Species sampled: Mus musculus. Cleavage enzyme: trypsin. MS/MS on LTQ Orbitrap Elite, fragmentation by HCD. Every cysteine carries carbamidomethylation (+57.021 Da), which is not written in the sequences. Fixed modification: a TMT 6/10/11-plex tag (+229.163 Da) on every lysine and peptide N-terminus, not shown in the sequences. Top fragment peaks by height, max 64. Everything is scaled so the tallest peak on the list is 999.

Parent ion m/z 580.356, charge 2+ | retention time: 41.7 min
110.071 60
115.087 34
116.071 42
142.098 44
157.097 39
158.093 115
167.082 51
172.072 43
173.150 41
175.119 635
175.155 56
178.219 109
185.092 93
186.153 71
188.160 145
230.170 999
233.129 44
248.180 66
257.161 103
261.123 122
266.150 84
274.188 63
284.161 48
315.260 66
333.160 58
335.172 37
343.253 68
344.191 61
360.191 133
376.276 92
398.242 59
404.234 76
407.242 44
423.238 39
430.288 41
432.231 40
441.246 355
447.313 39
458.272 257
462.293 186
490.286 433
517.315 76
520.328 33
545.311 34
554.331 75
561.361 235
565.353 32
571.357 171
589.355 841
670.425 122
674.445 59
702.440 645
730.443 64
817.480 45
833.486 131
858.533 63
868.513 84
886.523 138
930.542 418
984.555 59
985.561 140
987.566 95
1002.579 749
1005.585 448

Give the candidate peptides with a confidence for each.
PYVLPSVR
Confidence in the match: 99%
Also possible: nothing close

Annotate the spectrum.
230.170	intact tag
589.355	b3
702.440	b4
175.119	y1
490.286	b2
441.246	y4-NH3
458.272	y4
561.361	a3
462.293	a2
571.357	y5
886.523	b6
833.486	y7
670.425	y6
158.093	y1-NH3
257.161	y2-NH3
185.092	internal-PS
868.513	b6-H2O
266.150	internal-PSV-H2O
554.331	y5-NH3
858.533	a6
274.188	y2
344.191	y3-NH3
674.445	a4
167.082	internal-PS-H2O
284.161	internal-PSV
157.097	internal-PS-CO

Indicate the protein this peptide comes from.
Aspartate aminotransferase, mitochondrial (Got2, P05202), residues 74 to 81.

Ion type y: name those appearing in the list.
y1, y2, y4, y5, y6 and y7.

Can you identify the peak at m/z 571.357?
mz=571.357; ion=y5; description=the last 5 residues (LPSVR), charge 1+